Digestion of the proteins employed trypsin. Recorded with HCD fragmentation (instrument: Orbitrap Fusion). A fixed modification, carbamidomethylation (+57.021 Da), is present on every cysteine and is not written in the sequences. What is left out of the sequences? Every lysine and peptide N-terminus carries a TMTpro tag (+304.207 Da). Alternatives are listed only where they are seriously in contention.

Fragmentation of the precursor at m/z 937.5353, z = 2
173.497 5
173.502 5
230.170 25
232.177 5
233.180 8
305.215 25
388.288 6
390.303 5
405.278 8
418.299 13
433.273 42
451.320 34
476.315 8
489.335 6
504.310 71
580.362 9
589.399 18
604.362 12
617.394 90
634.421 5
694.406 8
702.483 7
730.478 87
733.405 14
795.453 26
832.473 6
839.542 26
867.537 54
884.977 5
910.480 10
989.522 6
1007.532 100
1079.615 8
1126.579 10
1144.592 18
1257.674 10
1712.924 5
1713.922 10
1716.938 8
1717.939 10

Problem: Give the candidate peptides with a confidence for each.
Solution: QAILHPDTNEK
Confidence: almost certain

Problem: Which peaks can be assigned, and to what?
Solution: 451.320 is y1, 580.362 is y2, 694.406 is y3, 795.453 is y4, 910.480 is y5, 1007.532 is y6, 1144.592 is y7, 1257.674 is y8, 433.273 is b1, 504.310 is b2, 617.394 is b3, 730.478 is b4, 867.537 is b5, 1079.615 is b7, 989.522 is y6-H2O, 1126.579 is y7-H2O, 405.278 is a1, 476.315 is a2, 589.399 is a3, 702.483 is a4, 839.542 is a5, 305.215 is tag ion